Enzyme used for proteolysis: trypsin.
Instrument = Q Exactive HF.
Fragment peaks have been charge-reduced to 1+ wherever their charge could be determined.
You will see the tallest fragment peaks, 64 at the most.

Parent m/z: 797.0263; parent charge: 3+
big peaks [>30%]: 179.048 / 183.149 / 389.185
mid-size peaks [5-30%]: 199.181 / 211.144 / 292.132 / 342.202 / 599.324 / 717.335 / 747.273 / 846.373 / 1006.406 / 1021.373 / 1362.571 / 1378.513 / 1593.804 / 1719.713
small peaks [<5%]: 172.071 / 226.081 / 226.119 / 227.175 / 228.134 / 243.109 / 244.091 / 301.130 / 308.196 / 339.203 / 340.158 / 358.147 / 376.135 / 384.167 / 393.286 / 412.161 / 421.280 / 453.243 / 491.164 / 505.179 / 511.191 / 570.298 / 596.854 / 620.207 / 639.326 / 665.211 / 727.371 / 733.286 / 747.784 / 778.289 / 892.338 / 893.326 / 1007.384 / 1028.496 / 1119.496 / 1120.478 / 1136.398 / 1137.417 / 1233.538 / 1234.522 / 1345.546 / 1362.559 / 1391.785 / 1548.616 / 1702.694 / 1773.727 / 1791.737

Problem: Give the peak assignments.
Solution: 179.048: y1 +C[Carbamidomethyl]; 292.132: y2 +I; 389.185: y3 +P; 599.324: y5 +PI; 727.371: y7 +GA; 227.175: b2 +II; 342.202: b3 +D; 570.298: b5 +PM; 717.335: b6 +M[Oxidation]; 846.373: b7 +E; 1006.406: b8 +C[Carbamidomethyl]; 1119.496: b9 +L; 1233.538: b10 +N; 1362.571: b11 +E; 1719.713: b14 +WNG; 1345.546: b11-NH3; 1702.694: b14-NH3; 1773.727: b15-NH3; 199.181: a2; 172.071: int NG; 183.149: int PI-CO; 211.144: int PI; 226.081: int NE-H2O; 226.119: int GAP; 228.134: int LN; 243.109: int NGA; 244.091: int NE; 301.130: int WN; 308.196: int PIP; 339.203: int GAPI; 376.135: int PMM[Oxidation]; 421.280: int PIPI; 491.164: int DPMM[Oxidation]; 505.179: int PMM[Oxidation]E; 665.211: int PMM[Oxidation]EC[Carbamidomethyl]; 778.289: int PMM[Oxidation]EC[Carbamidomethyl]L

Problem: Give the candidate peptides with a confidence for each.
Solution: IIDPMM[Oxidation]EC[Carbamidomethyl]LNEWNGAPIPIC[Carbamidomethyl]
Certainty: 95%

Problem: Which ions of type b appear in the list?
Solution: b2, b3, b5, b6, b7, b8, b9, b10, b11 and b14.